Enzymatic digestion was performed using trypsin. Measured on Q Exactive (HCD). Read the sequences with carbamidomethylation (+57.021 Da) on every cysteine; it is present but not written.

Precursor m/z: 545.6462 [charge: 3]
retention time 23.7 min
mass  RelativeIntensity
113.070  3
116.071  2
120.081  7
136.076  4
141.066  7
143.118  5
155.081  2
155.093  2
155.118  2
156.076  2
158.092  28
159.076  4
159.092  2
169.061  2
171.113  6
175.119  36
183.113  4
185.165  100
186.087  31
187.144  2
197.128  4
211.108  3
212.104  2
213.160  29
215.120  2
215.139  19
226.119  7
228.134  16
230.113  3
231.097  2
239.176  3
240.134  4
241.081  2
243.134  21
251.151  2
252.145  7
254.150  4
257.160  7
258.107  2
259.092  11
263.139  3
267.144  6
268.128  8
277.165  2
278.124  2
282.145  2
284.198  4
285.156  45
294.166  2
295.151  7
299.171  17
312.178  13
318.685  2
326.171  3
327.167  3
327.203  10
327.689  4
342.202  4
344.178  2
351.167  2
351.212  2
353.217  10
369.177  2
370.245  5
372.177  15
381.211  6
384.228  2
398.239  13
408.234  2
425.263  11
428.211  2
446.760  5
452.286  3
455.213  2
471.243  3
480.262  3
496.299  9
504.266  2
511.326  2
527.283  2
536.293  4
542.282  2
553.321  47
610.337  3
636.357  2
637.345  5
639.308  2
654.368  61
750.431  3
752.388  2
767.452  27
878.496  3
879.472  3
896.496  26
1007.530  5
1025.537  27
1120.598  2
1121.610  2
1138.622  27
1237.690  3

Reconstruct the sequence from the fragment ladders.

The precursor is at m/z 545.6462, its charge is 3+, and its neutral mass is 1633.917 Da.

y series, reading in from the C-terminus, initial value water plus a proton (19.018):
y1 175.119: +156.101 = R
y2 312.178: +137.059 = H
y3 425.263: +113.085 = L/I
y4 496.299: +71.036 = A
y5 553.321: +57.022 = G
y6 654.368: +101.047 = T
y7 767.452: +113.084 = L/I
y8 896.496: +129.044 = E
y9 1025.537: +129.041 = E
y10 1138.622: +113.085 = L/I
y11 1237.690: +99.068 = V
How far from the last y ion to MH+? 397.23 = a gap (residues unknown)

b series, read from the N-terminus, beginning at a proton (1.007):
b2 213.160: +212.153 = a gap that may be L/I + V (this step gives no order)
b3 327.203: +114.043 = N
b4 398.239: +71.036 = A

Putting the steps together: <gap 212.153>NAVLEELTGALHR. This is not a full sequence. Leu and Ile weigh the same, so both are written L.

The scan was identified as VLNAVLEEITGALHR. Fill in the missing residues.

VL accounts for the 212.153 gap (calc. 212.152).
Calculated mass 1633.915 Da; observed 1633.917 Da.

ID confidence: very high
Interpreted peaks: int(TG-H2O) = 141.066 | int(AV-CO) = 143.118 | y1-NH3 = 158.092 | int(TG) = 159.076 | int(AV) = 171.113 | y1 = 175.119 | a2 = 185.165 | int(NA) = 186.087 | int(IT-CO) = 187.144 | int(IT-H2O) = 197.128 | int(TGA-H2O) = 212.104 | b2 = 213.160 | int(IT) = 215.139 | int(LN) = 228.134 | int(TGA) = 230.113 | int(EE-CO) = 231.097 | int(EE-H2O) = 241.081 | int(LE) = 243.134 | int(LH) = 251.151 | int(EE) = 259.092 | y5++ = 277.165 | int(AVL) = 284.198 | int(NAV) = 285.156 | y2-H2O = 294.166 | y2-NH3 = 295.151 | int(LNA) = 299.171 | y2 = 312.178 | y6-H2O++ = 318.685 | b3 = 327.203 | y6++ = 327.689 | int(VLE) = 342.202 | a4 = 370.245 | int(LEE) = 372.177 | b4-NH3 = 381.211 | y7++ = 384.228 | b4 = 398.239 | y3-NH3 = 408.234 | y3 = 425.263 | int(VLEE) = 471.243 | y4 = 496.299 | y9-H2O++ = 504.266 | y5-NH3 = 536.293 | y5 = 553.321 | y11-H2O++ = 610.337 | y6-H2O = 636.357 | y6-NH3 = 637.345 | y6 = 654.368 | y7-NH3 = 750.431 | y7 = 767.452 | y8-NH3 = 879.472 | y8 = 896.496 | y9-H2O = 1007.530 | y9 = 1025.537 | b11-H2O = 1121.610 | y10 = 1138.622 | y11 = 1237.690